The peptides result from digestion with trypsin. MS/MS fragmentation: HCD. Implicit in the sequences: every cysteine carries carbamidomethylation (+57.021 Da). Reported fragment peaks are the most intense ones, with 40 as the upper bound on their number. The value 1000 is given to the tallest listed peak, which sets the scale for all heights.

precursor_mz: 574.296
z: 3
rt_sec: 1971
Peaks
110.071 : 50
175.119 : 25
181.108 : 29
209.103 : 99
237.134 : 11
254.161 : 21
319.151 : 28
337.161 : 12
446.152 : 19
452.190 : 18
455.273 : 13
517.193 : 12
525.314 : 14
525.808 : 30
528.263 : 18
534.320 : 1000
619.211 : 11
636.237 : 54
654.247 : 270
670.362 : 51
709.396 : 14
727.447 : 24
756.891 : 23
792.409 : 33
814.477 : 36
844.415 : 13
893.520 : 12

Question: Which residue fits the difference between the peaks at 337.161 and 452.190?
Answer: Spacing 115.029 -> aspartate (D), residue mass 115.027.

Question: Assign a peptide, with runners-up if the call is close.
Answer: HAQDSDPRSPTLGIAR [99%]

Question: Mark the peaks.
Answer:
- 110.071: imm(H)
- 175.119: y1
- 181.108: a2
- 209.103: b2
- 254.161: int. PR
- 319.151: b3-H2O
- 337.161: b3
- 446.152: int. QDSD
- 452.190: b4
- 525.314: y10-H2O++
- 525.808: y10-NH3++
- 534.320: y10++
- 636.237: b6-H2O
- 654.247: b6
- 727.447: y7
- 756.891: y14++
- 792.409: y15++
- 814.477: y8

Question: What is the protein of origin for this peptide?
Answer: Cell division cycle-associated protein 3 (CDCA3, Q99618), residues 60 to 75.

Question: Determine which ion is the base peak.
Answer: That peak, m/z 534.320, is y10++: the last 10 residues (PRSPTLGIAR), charge 2+.